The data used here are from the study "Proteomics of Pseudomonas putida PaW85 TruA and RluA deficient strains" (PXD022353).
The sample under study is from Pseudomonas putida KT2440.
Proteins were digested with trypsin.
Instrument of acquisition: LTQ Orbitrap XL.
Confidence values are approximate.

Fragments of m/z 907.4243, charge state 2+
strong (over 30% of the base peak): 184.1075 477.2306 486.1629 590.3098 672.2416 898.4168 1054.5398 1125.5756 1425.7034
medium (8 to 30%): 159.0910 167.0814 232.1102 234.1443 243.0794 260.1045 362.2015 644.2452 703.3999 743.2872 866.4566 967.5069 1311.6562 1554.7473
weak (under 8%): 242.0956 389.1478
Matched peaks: {"234.1443": "y2+ +SK", "362.2015": "y3+ +Q", "477.2306": "y4+ +D", "590.3098": "y5+ +I", "703.3999": "y6+ +L", "866.4566": "y7+ +Y", "967.5069": "y8+ +T", "1054.5398": "y9+ +S", "1125.5756": "y10+ +A", "1311.6562": "y11+ +W", "1425.7034": "y13+ +GG", "1554.7473": "y14+ +E", "260.1045": "b2+ +QM", "389.1478": "b3+ +E", "242.0956": "b2-H2O+", "243.0794": "b2-NH3+", "486.1629": "b5-NH3+", "672.2416": "b6-NH3+", "743.2872": "b7-NH3+", "232.1102": "a2+", "898.4168": "parent-H2O++", "159.0910": "immonium W"}
Leading candidate: QMEGGWASTYLIDQSK
Certainty: very high
Chemical formula: C79H120N20O27S | Theoretical neutral mass: 1812.8352 Da | Precursor mass error: -0.7 ppm | Explained intensity: 91% | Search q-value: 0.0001 | Order not shown by the fragments: Q1-M2, S15-K16